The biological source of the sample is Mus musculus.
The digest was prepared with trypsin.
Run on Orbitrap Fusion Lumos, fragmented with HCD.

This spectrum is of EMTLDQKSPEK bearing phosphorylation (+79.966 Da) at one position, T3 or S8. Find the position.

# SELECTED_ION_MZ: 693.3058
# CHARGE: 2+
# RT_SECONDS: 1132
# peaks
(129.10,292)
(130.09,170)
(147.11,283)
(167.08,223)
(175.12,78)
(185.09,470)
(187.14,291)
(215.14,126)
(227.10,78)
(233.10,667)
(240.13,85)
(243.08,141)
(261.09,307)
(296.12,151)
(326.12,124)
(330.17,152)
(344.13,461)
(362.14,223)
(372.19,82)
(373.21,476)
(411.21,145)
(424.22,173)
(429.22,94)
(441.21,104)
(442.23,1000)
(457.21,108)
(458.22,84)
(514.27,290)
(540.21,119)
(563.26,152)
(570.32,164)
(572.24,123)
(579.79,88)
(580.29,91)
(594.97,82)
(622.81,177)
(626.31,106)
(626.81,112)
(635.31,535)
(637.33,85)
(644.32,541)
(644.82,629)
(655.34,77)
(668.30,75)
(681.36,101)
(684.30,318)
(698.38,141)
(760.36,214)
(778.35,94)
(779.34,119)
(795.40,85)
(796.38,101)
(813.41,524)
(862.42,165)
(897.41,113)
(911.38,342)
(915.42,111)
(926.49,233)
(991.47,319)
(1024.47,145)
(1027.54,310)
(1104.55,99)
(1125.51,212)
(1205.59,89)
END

It is S8, and not T3, that fits b3 at 362.14, y7 at 911.38 and y8 at 1024.47. site: S8 | peptide: EMTLDQKS[Phospho]PEK.

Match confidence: firm
Peak labels:
147.11  y1 +K
373.21  y3 +PE
540.21  y4 +S[Phospho]
668.30  y5 +K
911.38  y7 +DQ
1024.47  y8 +L
1125.51  y9 +T
563.26  y9++
261.09  b2 +EM
362.14  b3 +T
129.10  y1-H2O
130.09  y1-NH3
442.23  y4-H3PO4
570.32  y5-H3PO4
698.38  y6-H3PO4
778.35  y6-H2O
779.34  y6-NH3
813.41  y7-H3PO4
926.49  y8-H3PO4
1027.54  y9-H3PO4
514.27  y9-H3PO4++
579.79  y10-H3PO4++
243.08  b2-H2O
344.13  b3-H2O
457.21  b4-H2O
572.24  b5-H2O
915.42  b8-H3PO4
233.10  a2
644.32  precursor-H3PO4++
684.30  precursor-H2O++
187.14  internal TL-CO
215.14  internal TL
227.10  internal PE
330.17  internal TLD
372.19  internal DQK
458.22  internal TLDQ
580.29  y10-H3PO4++ iso1
644.82  precursor-H3PO4++ iso1